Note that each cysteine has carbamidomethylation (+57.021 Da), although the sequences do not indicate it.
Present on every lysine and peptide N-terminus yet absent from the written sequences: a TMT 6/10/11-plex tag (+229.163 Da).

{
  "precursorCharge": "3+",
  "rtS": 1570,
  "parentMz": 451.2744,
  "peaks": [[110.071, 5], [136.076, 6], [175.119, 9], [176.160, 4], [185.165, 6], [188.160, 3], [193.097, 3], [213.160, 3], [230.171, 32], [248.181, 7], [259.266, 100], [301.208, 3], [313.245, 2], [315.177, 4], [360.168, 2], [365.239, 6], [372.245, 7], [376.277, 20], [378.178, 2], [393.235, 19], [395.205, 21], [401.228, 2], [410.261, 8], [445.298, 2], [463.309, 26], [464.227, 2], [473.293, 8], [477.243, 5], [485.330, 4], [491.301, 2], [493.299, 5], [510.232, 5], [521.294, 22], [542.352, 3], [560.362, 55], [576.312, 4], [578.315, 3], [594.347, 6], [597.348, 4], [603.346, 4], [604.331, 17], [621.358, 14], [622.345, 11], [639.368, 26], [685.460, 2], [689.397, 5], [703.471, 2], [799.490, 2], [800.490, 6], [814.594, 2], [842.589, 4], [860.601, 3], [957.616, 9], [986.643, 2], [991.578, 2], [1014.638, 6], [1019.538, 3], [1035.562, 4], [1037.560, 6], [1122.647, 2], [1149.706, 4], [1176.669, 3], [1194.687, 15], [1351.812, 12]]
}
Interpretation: AAIKN[Deamidated]GYR
Match probability: 0.90
Formula: C55[13C]8H104N14[15N]2O16 | Calculated mass: 1350.8025 Da | Mass error: -0.9 ppm | Backbone bonds with an ion: 7 of 7 | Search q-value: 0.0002 | Taxon: Bacillus subtilis
Assignments:
imm Y	136.076
y(1)	175.119
cleaved tag	230.171
b(1)	301.208
b(2)	372.245
y(3)-NH3	378.178
y(3)	395.205
b(3)	485.330
y(4)	510.232
a(4)	814.594
b(4)	842.589
b(5)	957.616
a(6)	986.643
b(6)	1014.638
p	1351.812

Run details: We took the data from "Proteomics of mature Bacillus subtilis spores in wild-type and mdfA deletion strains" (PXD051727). The material is from Bacillus subtilis PY79. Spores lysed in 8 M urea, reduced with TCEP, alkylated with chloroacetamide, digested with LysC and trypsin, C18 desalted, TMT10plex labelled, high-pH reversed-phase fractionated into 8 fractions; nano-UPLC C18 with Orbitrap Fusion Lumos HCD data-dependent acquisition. Conditions of this sample: strain: PY79; material: mature spores; extract: high pH reversed-phase peptide fraction; fraction: 4. Cleavage enzyme: trypsin.